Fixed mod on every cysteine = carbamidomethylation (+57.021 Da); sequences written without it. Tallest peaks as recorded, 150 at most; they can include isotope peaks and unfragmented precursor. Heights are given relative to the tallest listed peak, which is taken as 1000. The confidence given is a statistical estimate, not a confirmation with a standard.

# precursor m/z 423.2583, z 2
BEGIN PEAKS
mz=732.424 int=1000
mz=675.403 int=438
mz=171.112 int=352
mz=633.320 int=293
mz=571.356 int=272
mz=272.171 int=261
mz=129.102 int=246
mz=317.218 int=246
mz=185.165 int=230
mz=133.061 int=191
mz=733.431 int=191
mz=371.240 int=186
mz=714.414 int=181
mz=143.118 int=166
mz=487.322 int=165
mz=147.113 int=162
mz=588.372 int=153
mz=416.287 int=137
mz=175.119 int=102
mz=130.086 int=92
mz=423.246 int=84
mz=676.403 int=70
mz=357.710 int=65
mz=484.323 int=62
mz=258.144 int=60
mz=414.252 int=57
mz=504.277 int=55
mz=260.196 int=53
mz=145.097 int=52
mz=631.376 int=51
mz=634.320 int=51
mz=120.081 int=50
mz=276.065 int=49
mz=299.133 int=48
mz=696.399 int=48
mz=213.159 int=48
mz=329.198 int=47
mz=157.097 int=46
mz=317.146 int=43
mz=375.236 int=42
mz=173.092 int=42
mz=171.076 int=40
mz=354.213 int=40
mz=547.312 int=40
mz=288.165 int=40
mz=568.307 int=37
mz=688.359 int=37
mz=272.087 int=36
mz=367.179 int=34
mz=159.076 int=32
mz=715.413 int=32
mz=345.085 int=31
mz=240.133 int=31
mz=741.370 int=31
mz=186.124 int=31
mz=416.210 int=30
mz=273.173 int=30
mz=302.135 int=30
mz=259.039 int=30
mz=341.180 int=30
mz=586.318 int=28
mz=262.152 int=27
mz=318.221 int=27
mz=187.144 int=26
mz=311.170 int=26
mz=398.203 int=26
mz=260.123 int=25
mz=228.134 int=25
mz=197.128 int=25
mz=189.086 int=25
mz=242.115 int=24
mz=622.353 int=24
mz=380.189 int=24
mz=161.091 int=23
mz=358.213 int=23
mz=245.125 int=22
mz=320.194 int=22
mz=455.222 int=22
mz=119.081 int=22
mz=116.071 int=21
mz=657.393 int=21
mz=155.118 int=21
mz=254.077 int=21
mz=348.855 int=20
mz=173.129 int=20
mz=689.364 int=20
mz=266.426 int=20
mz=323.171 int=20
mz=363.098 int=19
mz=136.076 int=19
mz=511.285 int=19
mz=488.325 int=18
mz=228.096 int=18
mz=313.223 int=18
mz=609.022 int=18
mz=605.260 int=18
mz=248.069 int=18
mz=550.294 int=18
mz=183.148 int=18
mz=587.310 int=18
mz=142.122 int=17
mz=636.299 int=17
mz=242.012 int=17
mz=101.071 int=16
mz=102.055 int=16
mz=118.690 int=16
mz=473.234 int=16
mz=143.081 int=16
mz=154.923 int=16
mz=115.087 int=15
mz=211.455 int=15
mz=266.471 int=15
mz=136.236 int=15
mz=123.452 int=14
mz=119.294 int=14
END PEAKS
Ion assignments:
- y1-H2O, 129.102
- y1-NH3, 130.086
- a2, 143.118
- int. TA-CO, 145.097
- y1, 147.113
- int. VG, 157.097
- int. ST-CO, 161.091
- int. ST-H2O, 171.076
- b2, 171.112
- int. TA, 173.092
- int. ST, 189.086
- int. AVG, 228.134
- b3-H2O, 240.133
- int. STA-H2O, 242.115
- b3, 258.144
- int. STA, 260.123
- y2, 260.196
- int. GSTA, 317.146
- y3, 317.218
- y3 isotope, 318.221
- y7-H2O++, 329.198
- b4-H2O, 341.180
- y8-H2O++, 357.710
- y8-H2O++ isotope, 358.213
- parent-H2O++, 414.252
- y4, 416.287
- y5, 487.322
- y5 isotope, 488.325
- b6-H2O, 511.285
- b7-H2O, 568.307
- b7, 586.318
- y6, 588.372
- y7-H2O, 657.393
- y7, 675.403
- y7 isotope, 676.403
- y8-H2O, 714.414
- y8-H2O isotope, 715.413
- y8, 732.424
- y8 isotope, 733.431
Best hit: LGSTAVGLK
Estimated confidence: 99%
Mods: none
Molecular formula: C37H68N10O12
Error: +0.3 ppm
Bonds covered: 8 of 8
Order not shown by the fragments: none
Probable second peptide in the scan: DCSLPVR, charge 2, m/z 423.71; its peaks: y1 175.119, b2 276.065, b3 363.098, y3 371.240, y4 484.323, y5 571.356

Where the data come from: Source organism: Marchantia polymorpha. The sample: run type: fraction series; material: thallus with rhizoids; pooled conditions: Tak-1, Tak-2, Mpfer-1, Mpmri-1; extract: strong cation exchange fractionation; fraction: SCX fraction 5. The peptides result from digestion with trypsin. The mass spectrometer used was Q Exactive Plus, with HCD as the fragmentation method.